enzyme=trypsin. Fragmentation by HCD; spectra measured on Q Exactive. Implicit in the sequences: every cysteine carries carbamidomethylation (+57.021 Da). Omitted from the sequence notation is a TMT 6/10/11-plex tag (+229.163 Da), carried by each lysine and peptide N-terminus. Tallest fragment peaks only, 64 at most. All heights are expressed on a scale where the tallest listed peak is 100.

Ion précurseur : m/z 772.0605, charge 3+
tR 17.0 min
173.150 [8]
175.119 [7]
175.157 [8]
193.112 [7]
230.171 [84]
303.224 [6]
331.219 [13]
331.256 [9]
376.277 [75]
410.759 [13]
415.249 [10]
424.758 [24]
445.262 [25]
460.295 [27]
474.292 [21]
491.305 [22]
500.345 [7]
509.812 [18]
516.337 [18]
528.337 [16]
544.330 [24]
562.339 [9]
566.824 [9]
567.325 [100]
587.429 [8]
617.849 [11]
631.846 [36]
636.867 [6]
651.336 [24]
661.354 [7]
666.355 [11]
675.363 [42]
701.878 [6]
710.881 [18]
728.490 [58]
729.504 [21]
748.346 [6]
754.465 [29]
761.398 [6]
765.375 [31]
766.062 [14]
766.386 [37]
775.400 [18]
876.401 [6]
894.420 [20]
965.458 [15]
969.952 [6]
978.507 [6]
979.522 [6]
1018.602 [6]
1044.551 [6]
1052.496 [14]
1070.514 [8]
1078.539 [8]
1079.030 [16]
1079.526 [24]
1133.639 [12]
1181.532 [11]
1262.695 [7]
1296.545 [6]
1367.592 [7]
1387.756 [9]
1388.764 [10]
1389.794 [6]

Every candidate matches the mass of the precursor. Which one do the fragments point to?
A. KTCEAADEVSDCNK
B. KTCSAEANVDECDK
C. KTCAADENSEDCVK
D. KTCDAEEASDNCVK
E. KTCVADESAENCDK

Select E (KTCVADESAENCDK). Matches (b and y ions) = 6 for A, 6 for B, 4 for C, 4 for D and 21 for E.

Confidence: very high
Identified fragments: 230.171 is cleaved tag | 376.277 is y1 | 424.758 is b3^2 | 474.292 is b4^2 | 491.305 is y2 | 509.812 is b5^2 | 567.325 is b6^2 | 587.429 is b1 | 631.846 is b7^2 | 651.336 is y3 | 666.355 is b8-18^2 | 675.363 is b8^2 | 701.878 is b9-18^2 | 710.881 is b9^2 | 748.346 is y4-17 | 765.375 is y4 | 766.062 is precursor-18^3 | 766.386 is precursor-17^3 | 775.400 is b10^2 | 894.420 is y5 | 965.458 is y6 | 969.952 is b13^2 | 1052.496 is y7 | 1133.639 is b6 | 1181.532 is y8 | 1262.695 is b7 | 1367.592 is y10